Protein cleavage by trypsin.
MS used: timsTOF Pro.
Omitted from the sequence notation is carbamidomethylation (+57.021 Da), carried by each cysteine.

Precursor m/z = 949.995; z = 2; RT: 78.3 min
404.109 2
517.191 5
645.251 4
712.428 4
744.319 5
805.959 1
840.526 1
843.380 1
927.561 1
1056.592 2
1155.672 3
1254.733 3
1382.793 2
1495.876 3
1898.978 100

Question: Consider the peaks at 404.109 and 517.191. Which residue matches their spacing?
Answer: gap=113.082; residue=leucine or isoleucine (L/I); residue mass=113.084

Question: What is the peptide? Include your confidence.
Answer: [+42.0106]-MDDIQVVESKPLLVDR (0.99)

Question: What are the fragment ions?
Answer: 404.109 [b3]; 517.191 [b4]; 645.251 [b5]; 712.428 [y6]; 744.319 [b6]; 805.959 [y14++]; 840.526 [y7]; 843.380 [b7]; 927.561 [y8]; 1056.592 [y9]; 1155.672 [y10]; 1254.733 [y11]; 1382.793 [y12]; 1495.876 [y13]; 1898.978 [precursor]

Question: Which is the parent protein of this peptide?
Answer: N-myc downstream regulated 1a (ndrg1a, A0A8D0A859, Sander lucioperca), residues 1 to 16.

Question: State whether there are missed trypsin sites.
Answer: Zero missed sites.

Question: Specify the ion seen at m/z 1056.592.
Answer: What appears at m/z 1056.592 is y9, namely the last 9 residues (ESKPLLVDR), charge 1+.

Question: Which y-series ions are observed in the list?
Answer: y6, y7, y8, y9, y10, y11, y12, y13 and y14.